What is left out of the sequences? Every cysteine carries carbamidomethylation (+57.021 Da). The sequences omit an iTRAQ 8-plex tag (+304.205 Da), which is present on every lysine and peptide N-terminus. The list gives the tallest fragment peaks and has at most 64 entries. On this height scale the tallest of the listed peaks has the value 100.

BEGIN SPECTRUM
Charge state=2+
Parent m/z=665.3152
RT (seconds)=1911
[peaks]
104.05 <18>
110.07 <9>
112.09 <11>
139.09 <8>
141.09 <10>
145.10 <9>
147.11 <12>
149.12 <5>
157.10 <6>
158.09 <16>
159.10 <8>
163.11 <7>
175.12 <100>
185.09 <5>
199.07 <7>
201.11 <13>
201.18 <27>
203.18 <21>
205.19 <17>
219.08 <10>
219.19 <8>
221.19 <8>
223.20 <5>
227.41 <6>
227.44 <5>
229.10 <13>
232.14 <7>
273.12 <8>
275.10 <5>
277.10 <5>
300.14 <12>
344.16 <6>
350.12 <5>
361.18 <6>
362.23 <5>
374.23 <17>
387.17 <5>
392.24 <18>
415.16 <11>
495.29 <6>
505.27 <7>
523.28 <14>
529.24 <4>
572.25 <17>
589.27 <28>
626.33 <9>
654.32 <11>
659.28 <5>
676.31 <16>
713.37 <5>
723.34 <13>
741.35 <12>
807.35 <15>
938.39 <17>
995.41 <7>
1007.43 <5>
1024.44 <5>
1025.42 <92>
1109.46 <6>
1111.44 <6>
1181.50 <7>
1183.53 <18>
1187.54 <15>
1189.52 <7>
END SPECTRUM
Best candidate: SMMSPMADR (high)
PTMs: only the fixed ones
Calculated monoisotopic mass: 1328.6194 Da
Precursor mass error: -2.6 ppm
Share of listed intensity explained: 52%
Bond coverage: 6 of 8
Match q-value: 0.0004
Observed mass: 1328.616 Da
Stretches of unproven order: P5-M6, A7-D8
Fragment matches:
immonium M	104.05
immonium R-NH3	112.09
internal SP-CO	157.10
y1-NH3	158.09
y1	175.12
internal SP	185.09
internal PM-CO	201.11
internal MS	219.08
internal PM	229.10
y2-NH3	273.12
internal PMA	300.14
y3-NH3	344.16
internal MMS	350.12
y3	361.18
b1	392.24
internal PMAD	415.16
a2	495.29
b2-H2O	505.27
b2	523.28
y5-NH3	572.25
y5	589.27
a3	626.33
b3	654.32
y6-NH3	659.28
y6	676.31
b4-H2O	723.34
b4	741.35
y7	807.35
y8	938.39

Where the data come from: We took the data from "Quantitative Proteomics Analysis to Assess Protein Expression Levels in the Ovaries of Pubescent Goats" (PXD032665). Taxonomy: Capra hircus. Conditions of this sample: strain: Anhui white goat; material: ovary; itraq mix: prepubertal and pubertal ovaries. Digestion of the proteins employed trypsin. Instrument: Q Exactive HF.